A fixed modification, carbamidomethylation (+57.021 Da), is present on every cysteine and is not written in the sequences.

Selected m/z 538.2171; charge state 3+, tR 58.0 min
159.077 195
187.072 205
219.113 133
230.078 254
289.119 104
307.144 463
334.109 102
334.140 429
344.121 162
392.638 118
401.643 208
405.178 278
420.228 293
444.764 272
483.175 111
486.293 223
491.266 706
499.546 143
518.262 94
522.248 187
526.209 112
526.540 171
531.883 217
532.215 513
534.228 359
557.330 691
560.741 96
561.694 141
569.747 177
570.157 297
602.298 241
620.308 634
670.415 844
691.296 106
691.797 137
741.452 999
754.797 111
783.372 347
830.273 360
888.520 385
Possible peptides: no confident match

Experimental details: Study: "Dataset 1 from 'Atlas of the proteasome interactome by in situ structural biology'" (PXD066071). Organism(s): Homo sapiens. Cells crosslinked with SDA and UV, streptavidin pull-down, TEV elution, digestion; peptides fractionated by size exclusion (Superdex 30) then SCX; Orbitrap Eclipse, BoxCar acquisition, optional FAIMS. Experimental condition: treatment: in situ SDA crosslinking with UV; fraction: SEC fraction 10. Digestion was done with trypsin. Spectrometer: Orbitrap Eclipse.